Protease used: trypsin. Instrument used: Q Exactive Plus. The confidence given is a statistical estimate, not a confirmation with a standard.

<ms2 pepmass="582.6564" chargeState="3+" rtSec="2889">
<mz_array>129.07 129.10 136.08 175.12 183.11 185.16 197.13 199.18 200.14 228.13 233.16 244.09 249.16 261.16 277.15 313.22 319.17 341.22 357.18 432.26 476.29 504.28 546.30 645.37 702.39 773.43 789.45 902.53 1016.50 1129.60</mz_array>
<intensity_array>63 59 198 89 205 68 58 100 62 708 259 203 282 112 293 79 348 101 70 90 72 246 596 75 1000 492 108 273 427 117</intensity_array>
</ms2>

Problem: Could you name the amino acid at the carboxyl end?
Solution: R (arginine).

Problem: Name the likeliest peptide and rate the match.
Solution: GAVLYIINEAGVNLGSR (prob. 0.99)

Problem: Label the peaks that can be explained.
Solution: b2 = 129.07 | Imm-Y = 136.08 | y1 = 175.12 | a3 = 200.14 | b3 = 228.13 | int(NE) = 244.09 | int(LY-CO) = 249.16 | int(LY) = 277.15 | a4 = 313.22 | y3 = 319.17 | b4 = 341.22 | int(INE) = 357.18 | y4 = 432.26 | a5 = 476.29 | b5 = 504.28 | y5 = 546.30 | y6 = 645.37 | y7 = 702.39 | y8 = 773.43 | y10 = 1016.50 | y11 = 1129.60

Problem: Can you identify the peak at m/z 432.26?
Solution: The peak at m/z 432.26 is the ion y4, which here means the last 4 residues (LGSR), charge 1+.

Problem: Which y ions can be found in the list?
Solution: y1, y3, y4, y5, y6, y7, y8, y10 and y11.

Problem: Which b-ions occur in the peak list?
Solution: b2, b3, b4 and b5.

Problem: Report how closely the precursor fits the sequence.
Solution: +0.1 ppm, based on a calculated m/z of 582.6563.